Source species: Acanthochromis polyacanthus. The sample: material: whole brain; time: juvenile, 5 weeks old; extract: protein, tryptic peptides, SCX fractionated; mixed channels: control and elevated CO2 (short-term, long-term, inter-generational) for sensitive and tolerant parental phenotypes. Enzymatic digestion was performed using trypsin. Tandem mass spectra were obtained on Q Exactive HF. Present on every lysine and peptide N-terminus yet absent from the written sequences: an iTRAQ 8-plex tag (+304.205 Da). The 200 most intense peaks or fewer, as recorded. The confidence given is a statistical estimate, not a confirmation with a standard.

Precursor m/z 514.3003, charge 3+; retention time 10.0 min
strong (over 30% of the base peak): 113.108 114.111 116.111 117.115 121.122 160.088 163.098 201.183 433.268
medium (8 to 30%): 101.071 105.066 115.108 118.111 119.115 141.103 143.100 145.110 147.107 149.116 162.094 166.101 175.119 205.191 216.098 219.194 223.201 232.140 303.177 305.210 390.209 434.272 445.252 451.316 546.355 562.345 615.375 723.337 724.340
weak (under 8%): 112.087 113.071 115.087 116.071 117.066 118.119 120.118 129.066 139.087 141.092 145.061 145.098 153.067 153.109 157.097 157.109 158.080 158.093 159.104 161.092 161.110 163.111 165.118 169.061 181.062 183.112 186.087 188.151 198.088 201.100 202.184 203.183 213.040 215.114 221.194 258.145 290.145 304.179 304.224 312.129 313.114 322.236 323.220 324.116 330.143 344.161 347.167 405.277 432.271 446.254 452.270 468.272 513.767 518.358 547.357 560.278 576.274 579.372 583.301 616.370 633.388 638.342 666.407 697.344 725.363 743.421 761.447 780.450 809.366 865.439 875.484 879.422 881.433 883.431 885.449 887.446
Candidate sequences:
#1 QLSQGGSQK (99%)
Chemical formula: C51[13C]14H113N19[15N]2O21; Monoisotopic mass: 1539.8830 Da; Mass error: -2.6 ppm; Explained intensity: 52%; Bonds covered: 7 of 8; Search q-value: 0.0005; Protein: Synapsin-1 (A0A3Q1FM25); Residues: 552-560; Taxon: Acanthochromis polyacanthus; Observed mass: 1539.879 Da; Residues whose order the peaks leave open: none
Peaks accounted for: reporter ion = 116.111, reporter ion = 121.122, reporter ion = 113.108, b1+ = 433.268, reporter ion = 117.115, reporter ion = 114.111, y1+ = 451.316, reporter ion = 118.111, reporter ion = 115.108, immonium Q = 101.071, reporter ion = 119.115, b2+ = 546.355, intact tag = 305.210, b3-H2O+ = 615.375, y2-NH3+ = 562.345, b1+ 13C = 434.272, y5+ = 780.450, y3+ = 666.407, b3+ = 633.388, a1+ = 405.277, b2+ 13C = 547.357, a2+ = 518.358, y2+ = 579.372, b4+ = 761.447, reporter ion = 120.118, reporter ion = 118.119, b6+ = 875.484, b4-H2O+ = 743.421, b3-NH3+ = 616.370